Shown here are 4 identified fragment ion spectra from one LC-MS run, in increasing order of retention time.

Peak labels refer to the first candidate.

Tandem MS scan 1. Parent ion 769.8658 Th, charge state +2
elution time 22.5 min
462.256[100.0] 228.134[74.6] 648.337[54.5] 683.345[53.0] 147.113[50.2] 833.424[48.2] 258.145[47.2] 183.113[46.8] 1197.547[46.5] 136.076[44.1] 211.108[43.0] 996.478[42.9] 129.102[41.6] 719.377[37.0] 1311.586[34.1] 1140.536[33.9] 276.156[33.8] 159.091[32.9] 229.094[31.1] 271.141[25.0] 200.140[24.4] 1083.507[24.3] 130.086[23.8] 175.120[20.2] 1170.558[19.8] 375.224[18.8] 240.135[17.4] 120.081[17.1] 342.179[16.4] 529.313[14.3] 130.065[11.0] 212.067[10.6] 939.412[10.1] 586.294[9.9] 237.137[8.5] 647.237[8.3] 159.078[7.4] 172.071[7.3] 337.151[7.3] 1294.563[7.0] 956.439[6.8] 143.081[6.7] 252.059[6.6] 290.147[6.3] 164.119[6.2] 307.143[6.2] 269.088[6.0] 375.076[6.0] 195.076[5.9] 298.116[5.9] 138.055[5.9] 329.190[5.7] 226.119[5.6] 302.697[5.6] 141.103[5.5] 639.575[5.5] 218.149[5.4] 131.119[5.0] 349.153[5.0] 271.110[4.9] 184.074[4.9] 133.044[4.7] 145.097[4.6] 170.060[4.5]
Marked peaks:
y1+ 147.113
y2+ 276.156
y3+ 375.224
y4+ 462.256
y5+ 648.337
y6+ 719.377
y7+ 833.424
y8+ 996.478
y9+ 1083.507
y10+ 1140.536
y11+ 1197.547
y12+ 1311.586
b2+ 228.134
b3+ 342.179
y1-H2O+ 129.102
y1-NH3+ 130.086
y2-H2O+ 258.145
y12-NH3+ 1294.563
b2-NH3+ 211.108
a2+ 200.140
internal-NG 172.071
internal-NN 229.094
internal-YNA 349.153
imm(Y) 136.076
imm(W) 159.091
Best match: LNNGGSYNAWSVEK
Confidence in the match: 99%
Elemental formula: C67H99N19O23
Monoisotopic mass: 1537.7161 Da
Mass error: +0.6 ppm
Bond coverage: 12 of 13

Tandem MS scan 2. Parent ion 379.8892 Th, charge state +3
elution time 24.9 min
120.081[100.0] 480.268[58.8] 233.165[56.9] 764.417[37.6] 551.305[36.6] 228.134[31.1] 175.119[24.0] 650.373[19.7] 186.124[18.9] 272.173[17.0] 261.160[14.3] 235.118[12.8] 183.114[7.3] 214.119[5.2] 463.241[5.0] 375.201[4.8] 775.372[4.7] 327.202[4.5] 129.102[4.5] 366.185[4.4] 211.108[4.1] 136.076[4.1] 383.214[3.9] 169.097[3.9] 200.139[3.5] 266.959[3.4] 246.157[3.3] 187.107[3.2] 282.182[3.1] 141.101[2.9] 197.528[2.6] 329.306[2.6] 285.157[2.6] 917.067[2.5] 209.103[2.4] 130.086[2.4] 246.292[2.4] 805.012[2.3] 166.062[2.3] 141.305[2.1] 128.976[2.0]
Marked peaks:
y1+ 175.119
y2+ 246.157
y3+ 383.214
y4+ 480.268
y5+ 551.305
y6+ 650.373
y7+ 764.417
b2+ 261.160
y3-NH3+ 366.185
y4-NH3+ 463.241
a2+ 233.165
internal-AP-CO 141.101
internal-AP 169.097
internal-NV-CO 186.124
internal-IN-CO 200.139
internal-HA 209.103
internal-NV 214.119
internal-IN 228.134
internal-PH 235.118
internal-NVA 285.157
internal-INV 327.202
internal-FIN 375.201
imm(F) 120.081
Best match: LFINVAPHAR
Confidence in the match: 99%
Elemental formula: C53H84N16O12
Monoisotopic mass: 1136.6455 Da
Mass error: +0.3 ppm
Bond coverage: 8 of 9

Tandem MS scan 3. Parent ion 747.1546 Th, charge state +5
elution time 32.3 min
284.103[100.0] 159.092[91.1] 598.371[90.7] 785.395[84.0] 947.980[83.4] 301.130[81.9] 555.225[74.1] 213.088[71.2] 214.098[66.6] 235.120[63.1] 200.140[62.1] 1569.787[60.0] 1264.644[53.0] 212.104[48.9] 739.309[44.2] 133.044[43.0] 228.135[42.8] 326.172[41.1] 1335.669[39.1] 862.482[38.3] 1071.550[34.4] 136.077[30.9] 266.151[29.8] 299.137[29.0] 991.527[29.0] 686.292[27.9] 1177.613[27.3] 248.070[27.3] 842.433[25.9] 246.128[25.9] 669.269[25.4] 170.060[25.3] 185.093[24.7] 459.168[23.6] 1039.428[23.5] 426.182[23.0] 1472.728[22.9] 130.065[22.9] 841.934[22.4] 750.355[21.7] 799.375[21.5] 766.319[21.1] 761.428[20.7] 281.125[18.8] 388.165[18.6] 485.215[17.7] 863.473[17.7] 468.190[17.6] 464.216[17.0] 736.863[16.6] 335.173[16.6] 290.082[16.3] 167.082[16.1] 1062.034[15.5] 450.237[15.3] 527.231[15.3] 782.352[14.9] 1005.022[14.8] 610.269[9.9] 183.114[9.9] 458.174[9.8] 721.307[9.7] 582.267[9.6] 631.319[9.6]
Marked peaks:
y5+ 598.371
y6+ 761.428
y7+ 862.482
y8+ 991.527
y9+ 1177.613
y10+ 1264.644
y11+ 1335.669
y12+ 1472.728
y12++ 736.863
y13+ 1569.787
y13++ 785.395
y14++ 841.934
y16++ 947.980
b2+ 301.130
b4+ 485.215
b5+ 582.267
b7+ 750.355
b9+ 1039.428
b2-NH3+ 284.103
b4-NH3+ 468.190
internal-PS-H2O 167.082
internal-PS 185.093
internal-IN-CO 200.140
internal-NP 212.104
internal-PD 213.088
internal-IN 228.135
internal-PH 235.120
internal-SC[Carbamidomethyl] 248.070
internal-PPA 266.151
internal-NPS-H2O 281.125
internal-C[Carbamidomethyl]E 290.082
internal-NPS 299.137
internal-LPD 326.172
internal-C[Carbamidomethyl]IN 388.165
internal-PPAC[Carbamidomethyl] 426.182
internal-PSPPA 450.237
internal-PAC[Carbamidomethyl]E 458.174
internal-PNSC[Carbamidomethyl] 459.168
internal-PPAC[Carbamidomethyl]E 555.225
internal-PSPPAC[Carbamidomethyl] 610.269
internal-PDIPHA 631.319
internal-PAC[Carbamidomethyl]EPN 669.269
internal-PNSC[Carbamidomethyl]IN 686.292
imm(C(cam)) 133.044
imm(Y) 136.077
imm(W) 159.092
y14++ M+1 842.433
Best match: WNPSPPAC[Carbamidomethyl]EPNSC[Carbamidomethyl]INLPDIPHASWETYPRPTK
Confidence in the match: 99%
Elemental formula: C166H243N45O50S2
Monoisotopic mass: 3730.7297 Da
Mass error: +1.9 ppm
Bond coverage: 16 of 31

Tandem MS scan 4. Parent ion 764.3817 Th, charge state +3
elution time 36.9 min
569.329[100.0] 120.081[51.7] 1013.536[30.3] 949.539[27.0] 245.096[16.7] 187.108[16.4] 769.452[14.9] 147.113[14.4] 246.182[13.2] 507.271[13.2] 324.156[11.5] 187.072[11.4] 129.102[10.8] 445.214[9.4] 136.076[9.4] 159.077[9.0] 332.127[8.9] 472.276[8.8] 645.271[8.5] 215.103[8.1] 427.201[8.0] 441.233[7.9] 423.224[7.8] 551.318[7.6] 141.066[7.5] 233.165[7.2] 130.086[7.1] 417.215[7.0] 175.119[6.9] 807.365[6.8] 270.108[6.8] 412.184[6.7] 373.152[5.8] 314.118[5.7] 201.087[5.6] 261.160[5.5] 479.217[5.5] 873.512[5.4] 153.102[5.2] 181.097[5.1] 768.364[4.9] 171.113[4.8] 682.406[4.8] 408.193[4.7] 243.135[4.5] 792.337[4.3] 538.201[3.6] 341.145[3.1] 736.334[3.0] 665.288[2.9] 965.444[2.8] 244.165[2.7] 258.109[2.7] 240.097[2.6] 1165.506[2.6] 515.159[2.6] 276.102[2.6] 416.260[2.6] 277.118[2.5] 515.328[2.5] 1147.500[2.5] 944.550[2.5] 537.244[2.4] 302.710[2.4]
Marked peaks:
y1+ 147.113
y2+ 246.182
y4+ 472.276
y5+ 569.329
y6+ 682.406
y7+ 769.452
y9+ 1013.536
y9++ 507.271
b2+ 159.077
b10+ 965.444
b12+ 1165.506
y1-H2O+ 129.102
y1-NH3+ 130.086
y5-H2O+ 551.318
y9-CH4SO+ 949.539
b2-H2O+ 141.066
b3-H2O+ 270.108
b4-H2O+ 341.145
b5-H2O+ 412.184
b12-H2O+ 1147.500
internal-EA 201.087
internal-FL-CO 233.165
internal-LE 243.135
internal-PM[Oxidation] 245.096
internal-FL 261.160
internal-GAM[Oxidation] 276.102
internal-PM[Oxidation]S-H2O 314.118
internal-PPE 324.156
internal-PM[Oxidation]S 332.127
internal-M[Oxidation]FL 408.193
internal-PPEV 423.224
internal-IPM[Oxidation]S 445.214
imm(F) 120.081
Best match: GTEAAGAM[Oxidation]FLEAIPM[Oxidation]SIPPEVK
Confidence in the match: 90%
Elemental formula: C101H163N23O33S2
Monoisotopic mass: 2290.1225 Da
Mass error: +0.3 ppm
Bond coverage: 10 of 21

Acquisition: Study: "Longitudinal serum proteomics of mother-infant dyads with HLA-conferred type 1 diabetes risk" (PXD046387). The specimen is from Homo sapiens. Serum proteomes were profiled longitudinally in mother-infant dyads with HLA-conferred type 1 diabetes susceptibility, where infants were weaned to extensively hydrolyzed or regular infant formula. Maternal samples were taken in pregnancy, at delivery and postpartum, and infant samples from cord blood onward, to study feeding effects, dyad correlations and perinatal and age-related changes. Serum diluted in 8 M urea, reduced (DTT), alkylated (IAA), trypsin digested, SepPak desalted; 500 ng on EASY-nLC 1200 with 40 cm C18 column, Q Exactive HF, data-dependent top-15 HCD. Sample details: material: serum; clinical group: HLA-conferred type 1 diabetes risk. Peptides were produced with trypsin as the protease. The fragmentation method was HCD, and the measurements were made on Q Exactive HF.